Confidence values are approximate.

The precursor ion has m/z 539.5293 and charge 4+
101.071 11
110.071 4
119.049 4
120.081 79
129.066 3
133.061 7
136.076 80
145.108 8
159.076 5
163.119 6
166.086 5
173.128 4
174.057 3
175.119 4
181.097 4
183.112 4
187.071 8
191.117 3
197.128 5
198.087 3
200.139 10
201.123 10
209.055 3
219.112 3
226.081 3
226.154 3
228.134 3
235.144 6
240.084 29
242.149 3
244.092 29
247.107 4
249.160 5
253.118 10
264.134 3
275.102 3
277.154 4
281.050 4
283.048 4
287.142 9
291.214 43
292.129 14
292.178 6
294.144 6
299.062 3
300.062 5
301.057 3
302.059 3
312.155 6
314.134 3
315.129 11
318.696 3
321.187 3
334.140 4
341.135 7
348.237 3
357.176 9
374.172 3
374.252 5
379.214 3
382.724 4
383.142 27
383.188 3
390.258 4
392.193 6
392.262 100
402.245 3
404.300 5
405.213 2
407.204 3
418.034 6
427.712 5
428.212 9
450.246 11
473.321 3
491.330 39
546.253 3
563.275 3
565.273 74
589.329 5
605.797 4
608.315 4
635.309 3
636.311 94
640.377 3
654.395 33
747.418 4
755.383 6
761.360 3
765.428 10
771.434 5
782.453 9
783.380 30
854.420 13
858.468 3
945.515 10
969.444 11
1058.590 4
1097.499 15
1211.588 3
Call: [iTRAQ4plex]-FSADAFADQLYQYVTK[iTRAQ4plex] [secure]
Elemental formula: C95[13C]6H147N21[15N]2O29
Precursor error: +0.2 ppm
Cleavages seen: 15 of 15
Source protein: Alpha-1,3/1,6-mannosyltransferase ALG2 (Alg2, Q9DBE8)
Neutral mass: 2154.088 Da
What each peak is: 291.214 [y1] | 392.262 [y2] | 491.330 [y3] | 654.395 [y4] | 782.453 [y5] | 945.515 [y6] | 1058.590 [y7] | 292.178 [b1] | 379.214 [b2] | 450.246 [b3] | 565.273 [b4] | 636.311 [b5] | 783.380 [b6] | 854.420 [b7] | 969.444 [b8] | 1097.499 [b9] | 374.252 [y2-H2O] | 473.321 [y3-H2O] | 318.696 [y4-H2O^2] | 765.428 [y5-NH3] | 382.724 [y5-H2O^2] | 608.315 [a5] | 755.383 [a6] | 159.076 [int. SA] | 173.128 [int. VT-CO] | 183.112 [int. VT-H2O] | 187.071 [int. AD] | 191.117 [int. AF-CO] | 201.123 [int. VT] | 219.112 [int. AF] | 242.149 [int. QL] | 244.092 [int. DQ] | 249.160 [int. LY-CO] | 264.134 [int. YQ-CO] | 277.154 [int. LY] | 292.129 [int. YQ] | 315.129 [int. ADQ] | 334.140 [int. DAF] | 357.176 [int. DQL] | 405.213 [int. QLY] | 428.212 [int. ADQL] | 101.071 [imm. Q] | 120.081 [imm. F] | 136.076 [imm. Y] | 145.108 [tag ion]

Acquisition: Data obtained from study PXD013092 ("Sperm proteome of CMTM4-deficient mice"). organism=Mus musculus. The sample: material: sperm; itraq mix: Cmtm4 knockout and wild type. Digested with trypsin. The instrument was Q Exactive.